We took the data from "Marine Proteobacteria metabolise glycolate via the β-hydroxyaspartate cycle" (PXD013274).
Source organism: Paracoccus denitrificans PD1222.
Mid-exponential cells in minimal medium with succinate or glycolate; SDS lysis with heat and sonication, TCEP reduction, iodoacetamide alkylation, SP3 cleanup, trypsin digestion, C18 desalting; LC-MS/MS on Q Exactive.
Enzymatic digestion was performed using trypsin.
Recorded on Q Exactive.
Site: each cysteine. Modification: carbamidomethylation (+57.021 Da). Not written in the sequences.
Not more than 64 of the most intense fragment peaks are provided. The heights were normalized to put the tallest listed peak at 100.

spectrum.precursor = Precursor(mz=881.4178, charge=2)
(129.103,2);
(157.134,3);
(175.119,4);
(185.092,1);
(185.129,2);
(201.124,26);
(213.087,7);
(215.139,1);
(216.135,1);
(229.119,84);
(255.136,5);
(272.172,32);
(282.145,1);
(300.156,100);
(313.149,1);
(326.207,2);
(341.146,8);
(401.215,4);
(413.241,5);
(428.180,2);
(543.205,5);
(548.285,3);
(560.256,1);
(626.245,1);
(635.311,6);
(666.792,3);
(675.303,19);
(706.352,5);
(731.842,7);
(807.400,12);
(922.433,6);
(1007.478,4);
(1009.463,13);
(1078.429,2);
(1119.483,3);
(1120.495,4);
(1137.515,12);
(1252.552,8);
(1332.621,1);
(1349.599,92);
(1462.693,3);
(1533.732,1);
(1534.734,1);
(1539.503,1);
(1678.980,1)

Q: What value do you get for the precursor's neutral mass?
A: 1760.821 Da. Working: subtract the proton mass 1.00728 from the m/z, then multiply by 2.

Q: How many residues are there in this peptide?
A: It has 16 residues.

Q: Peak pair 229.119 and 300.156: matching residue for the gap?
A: Gap 71.037: alanine (A), residue mass 71.037.

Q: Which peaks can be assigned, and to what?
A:
* 157.134 = int. LA-CO
* 175.119 = y(1)
* 185.092 = int. PD-CO
* 185.129 = int. LA
* 201.124 = a(2)
* 213.087 = int. PD
* 229.119 = b(2)
* 272.172 = y(2)
* 282.145 = b(3)-H2O
* 300.156 = b(3)
* 341.146 = int. PDQ
* 401.215 = y(3)
* 413.241 = b(4)
* 428.180 = int. PDQS
* 543.205 = int. PDQSD
* 548.285 = y(4)
* 560.256 = y(10)-H2O++
* 635.311 = y(5)
* 666.792 = y(12)-NH3++
* 675.303 = y(12)++
* 706.352 = y(6)
* 731.842 = y(13)++
* 807.400 = y(7)
* 922.433 = y(8)
* 1009.463 = y(9)
* 1120.495 = y(10)-NH3
* 1137.515 = y(10)
* 1252.552 = y(11)
* 1349.599 = y(12)
* 1462.693 = y(13)
* 1533.732 = y(14)
* 1534.734 = y(14) iso1

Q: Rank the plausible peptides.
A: DLALPDQSDTASFEPR [99%]

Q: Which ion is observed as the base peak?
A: The ion b(3) accounts for m/z 300.156: the first 3 residues (DLA), charge 1+.